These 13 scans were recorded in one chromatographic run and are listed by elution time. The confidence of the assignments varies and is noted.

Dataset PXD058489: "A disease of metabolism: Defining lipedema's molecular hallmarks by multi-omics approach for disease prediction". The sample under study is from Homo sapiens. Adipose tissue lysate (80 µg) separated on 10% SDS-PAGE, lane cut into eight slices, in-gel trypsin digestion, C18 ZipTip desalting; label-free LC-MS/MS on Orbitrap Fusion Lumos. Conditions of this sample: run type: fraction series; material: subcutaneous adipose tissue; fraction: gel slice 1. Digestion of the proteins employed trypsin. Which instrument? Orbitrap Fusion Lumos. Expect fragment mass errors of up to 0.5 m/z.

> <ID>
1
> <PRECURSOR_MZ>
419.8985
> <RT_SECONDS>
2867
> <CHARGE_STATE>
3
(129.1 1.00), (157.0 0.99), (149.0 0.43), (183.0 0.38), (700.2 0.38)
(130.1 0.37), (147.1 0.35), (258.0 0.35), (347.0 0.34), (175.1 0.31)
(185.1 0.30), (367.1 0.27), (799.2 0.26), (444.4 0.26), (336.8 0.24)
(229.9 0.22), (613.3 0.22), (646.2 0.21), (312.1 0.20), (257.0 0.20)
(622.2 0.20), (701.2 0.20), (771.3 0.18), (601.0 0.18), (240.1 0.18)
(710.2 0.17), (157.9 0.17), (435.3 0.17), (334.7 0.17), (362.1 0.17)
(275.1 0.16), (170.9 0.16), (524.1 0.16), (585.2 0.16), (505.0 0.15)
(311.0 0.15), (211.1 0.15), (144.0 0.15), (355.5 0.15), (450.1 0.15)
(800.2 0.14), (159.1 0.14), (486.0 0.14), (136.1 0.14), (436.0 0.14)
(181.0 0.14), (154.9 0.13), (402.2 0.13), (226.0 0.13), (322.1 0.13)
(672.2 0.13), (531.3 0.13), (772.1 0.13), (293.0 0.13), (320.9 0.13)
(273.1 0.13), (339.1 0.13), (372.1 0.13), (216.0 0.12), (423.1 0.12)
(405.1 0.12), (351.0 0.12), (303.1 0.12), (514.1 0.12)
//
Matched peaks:
y1	147.1
b2	258.0
y1-H2O	129.1
b2-H2O	240.1
b6^2 or y6^2	372.1
Suggested sequence: EQEQLDRIVK
Match confidence: 90%
Modified residues: none
Bonds covered: 2 of 9

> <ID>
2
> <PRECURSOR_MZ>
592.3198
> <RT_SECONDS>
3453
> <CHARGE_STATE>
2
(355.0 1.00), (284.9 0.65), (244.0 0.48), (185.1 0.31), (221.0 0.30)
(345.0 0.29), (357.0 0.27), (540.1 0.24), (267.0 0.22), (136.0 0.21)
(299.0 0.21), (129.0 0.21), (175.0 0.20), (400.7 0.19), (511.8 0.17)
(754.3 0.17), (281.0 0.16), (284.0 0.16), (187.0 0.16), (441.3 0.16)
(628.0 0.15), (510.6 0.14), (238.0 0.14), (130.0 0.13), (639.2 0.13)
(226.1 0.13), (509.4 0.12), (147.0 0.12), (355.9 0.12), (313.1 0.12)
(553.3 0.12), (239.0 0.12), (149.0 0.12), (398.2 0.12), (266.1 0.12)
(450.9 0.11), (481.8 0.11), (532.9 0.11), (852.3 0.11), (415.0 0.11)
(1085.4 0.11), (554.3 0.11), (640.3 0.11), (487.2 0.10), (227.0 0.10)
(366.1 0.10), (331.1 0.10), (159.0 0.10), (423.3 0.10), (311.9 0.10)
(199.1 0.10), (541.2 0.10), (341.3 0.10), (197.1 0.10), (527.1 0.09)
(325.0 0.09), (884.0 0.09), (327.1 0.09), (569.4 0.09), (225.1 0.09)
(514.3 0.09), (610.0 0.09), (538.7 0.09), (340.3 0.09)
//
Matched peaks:
y1	147.0
y2	244.0
y3	357.0
y5	553.3
y7	754.3
b2	187.0
y1-H2O	129.0
y2-H2O	226.1
b3-H2O	284.0
b5-NH3	527.1
a2	159.0
Suggested sequence: VSDQNSPVLPK
Match confidence: 99%
Modified residues: none
Bonds covered: 6 of 10

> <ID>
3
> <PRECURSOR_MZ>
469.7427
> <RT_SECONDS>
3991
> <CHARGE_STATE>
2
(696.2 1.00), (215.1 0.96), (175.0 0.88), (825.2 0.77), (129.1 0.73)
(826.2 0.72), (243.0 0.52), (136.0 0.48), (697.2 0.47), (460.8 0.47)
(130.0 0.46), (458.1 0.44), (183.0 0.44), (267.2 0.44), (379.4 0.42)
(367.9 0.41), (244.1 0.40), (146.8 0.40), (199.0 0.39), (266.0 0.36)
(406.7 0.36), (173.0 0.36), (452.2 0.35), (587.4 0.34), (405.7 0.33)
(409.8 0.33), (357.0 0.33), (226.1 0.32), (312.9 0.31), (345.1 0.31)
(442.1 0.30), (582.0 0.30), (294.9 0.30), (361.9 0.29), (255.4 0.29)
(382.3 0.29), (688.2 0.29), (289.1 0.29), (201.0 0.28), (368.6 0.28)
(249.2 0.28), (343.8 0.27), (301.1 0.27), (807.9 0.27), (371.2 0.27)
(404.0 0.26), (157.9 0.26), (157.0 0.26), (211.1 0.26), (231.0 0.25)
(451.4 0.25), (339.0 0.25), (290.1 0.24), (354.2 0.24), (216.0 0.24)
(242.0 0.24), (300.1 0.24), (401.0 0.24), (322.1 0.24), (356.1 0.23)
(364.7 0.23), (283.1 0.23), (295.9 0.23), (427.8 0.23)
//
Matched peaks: none
Suggested sequence: unassigned

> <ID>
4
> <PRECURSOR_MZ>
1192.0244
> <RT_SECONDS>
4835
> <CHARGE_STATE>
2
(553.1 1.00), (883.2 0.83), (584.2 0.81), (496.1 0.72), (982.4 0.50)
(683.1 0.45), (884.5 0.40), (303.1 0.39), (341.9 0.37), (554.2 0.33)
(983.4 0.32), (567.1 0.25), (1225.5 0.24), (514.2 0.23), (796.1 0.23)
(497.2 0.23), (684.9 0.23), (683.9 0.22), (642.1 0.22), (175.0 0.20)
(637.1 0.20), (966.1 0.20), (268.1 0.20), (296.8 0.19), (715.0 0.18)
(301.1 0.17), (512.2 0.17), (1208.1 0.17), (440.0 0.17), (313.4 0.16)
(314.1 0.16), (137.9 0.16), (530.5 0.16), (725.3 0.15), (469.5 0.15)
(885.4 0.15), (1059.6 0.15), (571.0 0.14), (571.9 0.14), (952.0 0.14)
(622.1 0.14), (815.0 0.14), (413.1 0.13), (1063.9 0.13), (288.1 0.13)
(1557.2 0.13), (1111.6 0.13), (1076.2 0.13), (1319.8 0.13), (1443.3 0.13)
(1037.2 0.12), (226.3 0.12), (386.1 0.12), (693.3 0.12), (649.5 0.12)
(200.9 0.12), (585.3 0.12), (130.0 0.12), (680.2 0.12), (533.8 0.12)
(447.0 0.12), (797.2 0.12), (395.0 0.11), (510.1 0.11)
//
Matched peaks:
y1	175.0
y2	303.1
y3	440.0
y5	584.2
y6	683.1
y7	796.1
y8	883.2
y9	982.4
y10	1111.6
y11	1225.5
b3	341.9
b4	413.1
b5	514.2
b6	571.0
b7	642.1
y5-NH3	567.1
b4-H2O	395.0
b5-H2O	496.1
b6-H2O	553.1
a3	314.1
b6-H2O iso1	554.2
y5 iso1	585.3
y6 iso1	683.9
y7 iso1	797.2
y9 iso1	983.4
Suggested sequence: [Gln->pyro-Glu]-QDDATGAGQDSENEVSLVSGHQR
Match confidence: 99%
Modified residues: cyclisation to pyroglutamate on the N-terminus
Bonds covered: 15 of 22

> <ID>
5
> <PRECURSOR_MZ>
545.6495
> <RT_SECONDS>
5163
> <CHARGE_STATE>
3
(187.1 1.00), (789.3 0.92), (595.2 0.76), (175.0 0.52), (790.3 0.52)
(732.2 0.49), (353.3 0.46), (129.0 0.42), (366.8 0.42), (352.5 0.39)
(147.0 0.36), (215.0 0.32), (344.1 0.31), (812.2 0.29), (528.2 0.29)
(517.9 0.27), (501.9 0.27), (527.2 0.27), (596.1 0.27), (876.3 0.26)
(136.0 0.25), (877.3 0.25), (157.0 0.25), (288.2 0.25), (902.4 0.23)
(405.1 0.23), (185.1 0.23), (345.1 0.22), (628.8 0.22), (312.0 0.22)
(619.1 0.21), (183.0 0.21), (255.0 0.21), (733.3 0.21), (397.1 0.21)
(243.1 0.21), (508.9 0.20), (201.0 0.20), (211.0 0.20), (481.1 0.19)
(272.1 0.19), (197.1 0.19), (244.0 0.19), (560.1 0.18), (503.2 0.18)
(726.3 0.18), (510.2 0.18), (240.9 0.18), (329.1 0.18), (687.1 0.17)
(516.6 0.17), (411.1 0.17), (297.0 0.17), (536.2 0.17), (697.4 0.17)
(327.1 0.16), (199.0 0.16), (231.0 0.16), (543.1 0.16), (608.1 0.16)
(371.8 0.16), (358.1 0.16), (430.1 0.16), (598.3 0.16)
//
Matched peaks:
y1	175.0
y2	272.1
y5	619.1
y7	789.3
b4	481.1
b5	595.2
y1-H2O	157.0
y2-NH3	255.0
a1	129.0
b6^2 or y6^2	366.8
b6 or y6	732.2
y8 or b8	902.4
b5 iso1	596.1
y7 iso1	790.3
Suggested sequence: RLPNNHIGISFIPR at M+1
Match confidence: 75%

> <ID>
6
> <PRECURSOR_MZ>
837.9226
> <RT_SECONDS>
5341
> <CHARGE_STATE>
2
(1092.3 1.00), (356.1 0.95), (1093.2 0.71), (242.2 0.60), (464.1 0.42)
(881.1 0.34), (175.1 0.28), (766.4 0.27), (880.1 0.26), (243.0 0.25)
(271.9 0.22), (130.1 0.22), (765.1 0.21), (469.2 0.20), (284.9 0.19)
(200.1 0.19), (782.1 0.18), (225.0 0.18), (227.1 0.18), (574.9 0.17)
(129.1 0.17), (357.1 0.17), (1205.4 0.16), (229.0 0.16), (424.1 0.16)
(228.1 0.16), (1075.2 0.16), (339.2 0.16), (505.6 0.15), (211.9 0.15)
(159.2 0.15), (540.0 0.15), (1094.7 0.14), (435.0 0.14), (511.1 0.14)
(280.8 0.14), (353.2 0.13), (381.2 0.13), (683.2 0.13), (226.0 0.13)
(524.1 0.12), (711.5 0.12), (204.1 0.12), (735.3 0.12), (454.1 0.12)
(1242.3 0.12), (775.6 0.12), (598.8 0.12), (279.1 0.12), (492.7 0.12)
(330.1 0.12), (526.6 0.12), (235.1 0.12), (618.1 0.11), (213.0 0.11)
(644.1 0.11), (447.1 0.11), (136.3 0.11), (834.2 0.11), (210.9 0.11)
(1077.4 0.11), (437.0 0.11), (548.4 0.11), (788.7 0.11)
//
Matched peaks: none
Suggested sequence: no peptide assigned

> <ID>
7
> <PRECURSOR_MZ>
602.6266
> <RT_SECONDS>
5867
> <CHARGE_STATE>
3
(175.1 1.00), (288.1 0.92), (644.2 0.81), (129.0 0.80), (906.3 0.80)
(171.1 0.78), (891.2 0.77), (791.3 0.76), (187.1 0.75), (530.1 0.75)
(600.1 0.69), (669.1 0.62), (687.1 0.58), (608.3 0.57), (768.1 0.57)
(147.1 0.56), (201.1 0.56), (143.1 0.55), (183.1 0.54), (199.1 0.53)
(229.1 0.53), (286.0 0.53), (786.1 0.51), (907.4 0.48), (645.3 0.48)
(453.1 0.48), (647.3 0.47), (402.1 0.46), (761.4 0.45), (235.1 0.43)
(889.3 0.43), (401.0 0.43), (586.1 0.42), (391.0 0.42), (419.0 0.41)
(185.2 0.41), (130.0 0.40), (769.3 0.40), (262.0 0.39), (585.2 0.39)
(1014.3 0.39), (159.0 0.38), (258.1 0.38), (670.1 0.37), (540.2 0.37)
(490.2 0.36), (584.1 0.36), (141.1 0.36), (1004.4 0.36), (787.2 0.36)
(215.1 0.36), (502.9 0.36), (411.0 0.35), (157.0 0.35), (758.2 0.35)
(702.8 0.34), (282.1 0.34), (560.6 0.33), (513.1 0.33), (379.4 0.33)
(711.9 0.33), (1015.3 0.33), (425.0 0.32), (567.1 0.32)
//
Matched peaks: none
Suggested sequence: none found

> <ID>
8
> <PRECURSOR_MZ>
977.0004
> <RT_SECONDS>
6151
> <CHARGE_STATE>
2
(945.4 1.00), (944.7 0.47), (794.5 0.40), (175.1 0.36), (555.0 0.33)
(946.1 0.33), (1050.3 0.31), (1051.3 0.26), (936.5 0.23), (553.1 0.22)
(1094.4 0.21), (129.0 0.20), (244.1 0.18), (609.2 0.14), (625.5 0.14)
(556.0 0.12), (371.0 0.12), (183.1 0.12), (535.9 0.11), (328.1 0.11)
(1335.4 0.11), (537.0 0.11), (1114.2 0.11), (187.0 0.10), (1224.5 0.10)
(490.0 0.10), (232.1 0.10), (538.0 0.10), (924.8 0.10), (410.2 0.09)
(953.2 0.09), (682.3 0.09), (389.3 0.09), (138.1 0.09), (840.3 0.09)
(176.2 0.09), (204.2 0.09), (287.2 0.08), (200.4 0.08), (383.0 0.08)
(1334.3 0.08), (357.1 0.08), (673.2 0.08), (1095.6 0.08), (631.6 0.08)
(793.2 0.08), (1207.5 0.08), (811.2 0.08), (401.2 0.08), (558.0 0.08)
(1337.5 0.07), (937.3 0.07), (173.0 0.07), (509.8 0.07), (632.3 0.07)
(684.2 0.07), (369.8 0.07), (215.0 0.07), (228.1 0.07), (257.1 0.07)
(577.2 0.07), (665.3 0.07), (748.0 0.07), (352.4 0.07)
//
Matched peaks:
y1	175.1
y2	232.1
y5	555.0
y6	684.2
b2	187.0
b5	535.9
b8	936.5
y2-NH3	215.0
y3-NH3	328.1
b4-H2O	371.0
b6-H2O	665.3
a7	811.2
a10	1094.4
y5 iso1	556.0
b8 iso1	937.3
Suggested sequence: VSDSFFRPSVM[Oxidation]EPILGR
Match confidence: 98%
Modified residues: oxidation on M11
Bonds covered: 7 of 16

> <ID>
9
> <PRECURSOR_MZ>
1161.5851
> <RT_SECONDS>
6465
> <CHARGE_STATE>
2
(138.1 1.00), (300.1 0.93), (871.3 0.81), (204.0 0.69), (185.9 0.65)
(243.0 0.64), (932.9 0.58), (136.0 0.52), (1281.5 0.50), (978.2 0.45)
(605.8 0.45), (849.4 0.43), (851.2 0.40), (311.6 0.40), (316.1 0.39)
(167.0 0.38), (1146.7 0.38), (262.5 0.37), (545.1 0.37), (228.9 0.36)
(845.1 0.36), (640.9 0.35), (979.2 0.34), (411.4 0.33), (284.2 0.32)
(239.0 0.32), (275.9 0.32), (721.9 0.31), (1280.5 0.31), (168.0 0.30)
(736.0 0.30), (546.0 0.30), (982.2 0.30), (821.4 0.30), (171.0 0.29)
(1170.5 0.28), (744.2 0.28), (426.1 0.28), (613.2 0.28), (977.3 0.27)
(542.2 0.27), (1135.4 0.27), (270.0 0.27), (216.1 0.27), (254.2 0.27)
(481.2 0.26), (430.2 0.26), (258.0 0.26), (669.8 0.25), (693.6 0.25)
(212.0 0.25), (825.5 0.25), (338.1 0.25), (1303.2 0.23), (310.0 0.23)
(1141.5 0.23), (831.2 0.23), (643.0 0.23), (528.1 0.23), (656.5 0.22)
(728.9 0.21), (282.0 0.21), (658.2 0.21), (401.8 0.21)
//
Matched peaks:
y2	275.9
b2	243.0
b3	300.1
b5	542.2
b8	849.4
b9	978.2
b11	1146.7
y2-H2O	258.0
b3-H2O	282.0
b8-H2O	831.2
a6	613.2
y7 or a8	821.4
b9 iso1	979.2
Suggested sequence: LEGELVAHEPAIQNVLDM[Oxidation]AEK
Match confidence: 99%
Modified residues: oxidation on M18
Bonds covered: 7 of 20

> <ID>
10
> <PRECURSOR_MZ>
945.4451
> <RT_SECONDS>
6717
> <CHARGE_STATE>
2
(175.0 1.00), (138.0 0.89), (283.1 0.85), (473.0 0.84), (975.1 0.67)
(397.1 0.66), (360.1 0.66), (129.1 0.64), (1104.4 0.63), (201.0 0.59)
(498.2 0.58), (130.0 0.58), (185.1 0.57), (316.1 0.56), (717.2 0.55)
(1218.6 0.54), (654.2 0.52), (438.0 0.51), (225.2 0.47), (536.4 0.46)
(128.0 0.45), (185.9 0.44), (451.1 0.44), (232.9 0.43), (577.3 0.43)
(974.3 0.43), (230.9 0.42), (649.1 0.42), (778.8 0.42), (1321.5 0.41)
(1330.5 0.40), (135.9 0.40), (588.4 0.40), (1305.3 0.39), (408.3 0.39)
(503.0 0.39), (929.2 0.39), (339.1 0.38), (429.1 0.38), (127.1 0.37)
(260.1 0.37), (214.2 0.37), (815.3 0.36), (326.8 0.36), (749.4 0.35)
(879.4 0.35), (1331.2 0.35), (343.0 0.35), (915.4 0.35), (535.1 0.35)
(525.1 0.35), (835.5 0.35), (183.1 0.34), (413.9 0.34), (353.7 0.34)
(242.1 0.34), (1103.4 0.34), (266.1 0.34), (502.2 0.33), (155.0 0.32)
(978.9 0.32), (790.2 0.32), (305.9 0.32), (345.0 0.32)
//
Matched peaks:
y1	175.0
b3	345.0
b11	1104.4
Suggested sequence: QESAM[Oxidation]SQGTAPSQLPWR
Match confidence: 50%

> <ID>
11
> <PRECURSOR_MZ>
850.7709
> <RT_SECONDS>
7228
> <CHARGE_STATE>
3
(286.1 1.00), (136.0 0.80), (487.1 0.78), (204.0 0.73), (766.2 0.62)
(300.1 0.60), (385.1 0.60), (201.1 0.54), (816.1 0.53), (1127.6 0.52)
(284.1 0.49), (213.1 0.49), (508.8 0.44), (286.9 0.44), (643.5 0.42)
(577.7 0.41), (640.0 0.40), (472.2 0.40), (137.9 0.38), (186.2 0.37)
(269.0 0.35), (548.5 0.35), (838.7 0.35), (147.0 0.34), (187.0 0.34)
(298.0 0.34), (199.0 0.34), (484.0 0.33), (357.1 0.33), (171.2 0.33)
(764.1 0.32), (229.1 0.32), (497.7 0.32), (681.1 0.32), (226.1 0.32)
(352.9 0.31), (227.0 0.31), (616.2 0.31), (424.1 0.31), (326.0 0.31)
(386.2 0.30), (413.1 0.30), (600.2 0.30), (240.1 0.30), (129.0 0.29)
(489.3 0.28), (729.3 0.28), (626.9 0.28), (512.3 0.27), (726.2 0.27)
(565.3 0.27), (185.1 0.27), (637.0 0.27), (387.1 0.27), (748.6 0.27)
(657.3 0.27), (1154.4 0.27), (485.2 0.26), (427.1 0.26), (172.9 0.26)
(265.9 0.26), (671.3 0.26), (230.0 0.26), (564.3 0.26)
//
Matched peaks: none
Suggested sequence: none found

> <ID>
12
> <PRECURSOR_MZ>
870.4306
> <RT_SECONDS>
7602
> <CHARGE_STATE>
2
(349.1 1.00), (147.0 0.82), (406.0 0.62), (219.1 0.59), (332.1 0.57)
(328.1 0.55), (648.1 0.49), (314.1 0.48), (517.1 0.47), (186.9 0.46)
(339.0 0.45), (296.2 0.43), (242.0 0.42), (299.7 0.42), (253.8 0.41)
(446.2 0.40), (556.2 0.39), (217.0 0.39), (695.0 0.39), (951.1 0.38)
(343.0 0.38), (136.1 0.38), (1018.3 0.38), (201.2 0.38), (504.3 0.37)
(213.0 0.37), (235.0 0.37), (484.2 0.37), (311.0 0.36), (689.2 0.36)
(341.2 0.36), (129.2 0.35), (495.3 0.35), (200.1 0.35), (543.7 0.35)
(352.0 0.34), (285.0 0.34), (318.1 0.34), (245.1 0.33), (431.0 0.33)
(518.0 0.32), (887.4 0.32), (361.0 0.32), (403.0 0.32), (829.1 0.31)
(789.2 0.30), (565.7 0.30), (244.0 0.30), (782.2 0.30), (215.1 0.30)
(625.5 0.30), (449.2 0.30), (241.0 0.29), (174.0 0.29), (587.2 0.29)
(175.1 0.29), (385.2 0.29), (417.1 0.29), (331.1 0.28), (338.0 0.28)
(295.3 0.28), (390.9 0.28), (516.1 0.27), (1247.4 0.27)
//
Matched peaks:
y1	147.0
y4	406.0
a2	174.0
y3-H2O or b3-H2O	331.1
y3 or b3	349.1
Suggested sequence: NSM[Oxidation]VLDVAFVLEGSDK
Match confidence: 70%
Alternative assignments: NSM[Oxidation]VLDVAFVLESGDK, probability 15%
Two adjacent residues could be the other way round.

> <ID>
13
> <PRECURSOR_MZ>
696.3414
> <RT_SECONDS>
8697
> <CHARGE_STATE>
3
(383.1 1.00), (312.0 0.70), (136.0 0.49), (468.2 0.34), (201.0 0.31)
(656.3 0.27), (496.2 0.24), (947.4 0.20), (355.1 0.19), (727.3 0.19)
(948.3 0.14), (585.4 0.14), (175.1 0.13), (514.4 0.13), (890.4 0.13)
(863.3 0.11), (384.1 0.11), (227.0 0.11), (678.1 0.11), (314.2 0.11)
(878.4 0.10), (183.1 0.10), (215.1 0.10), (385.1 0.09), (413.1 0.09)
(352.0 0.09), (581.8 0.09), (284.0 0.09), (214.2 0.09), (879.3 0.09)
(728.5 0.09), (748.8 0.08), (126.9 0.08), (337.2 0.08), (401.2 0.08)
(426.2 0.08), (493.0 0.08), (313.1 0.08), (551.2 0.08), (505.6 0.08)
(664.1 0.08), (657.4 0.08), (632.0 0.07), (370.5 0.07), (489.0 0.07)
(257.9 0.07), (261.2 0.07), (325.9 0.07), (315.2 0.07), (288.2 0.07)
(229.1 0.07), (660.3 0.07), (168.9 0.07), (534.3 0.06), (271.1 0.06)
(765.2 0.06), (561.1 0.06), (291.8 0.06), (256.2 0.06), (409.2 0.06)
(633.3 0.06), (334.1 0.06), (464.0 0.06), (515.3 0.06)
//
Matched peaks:
y1	175.1
y2	288.2
y3	401.2
y3^2	201.0
y5	585.4
y6	656.3
y7	727.3
y8	890.4
y9	947.4
b2	215.1
b6	678.1
y2-NH3	271.1
y3-H2O	383.1
y4-H2O	496.2
b3-H2O	284.0
y4 or b9^2	514.4
Y immonium	136.0
y3-H2O iso1	384.1
y6 iso1	657.4
y7 iso1	728.5
y9 iso1	948.3
Suggested sequence: VDSDM[Oxidation]NDAYLGYAAAIILR
Match confidence: 99%
Modified residues: oxidation on M5
Bonds covered: 10 of 18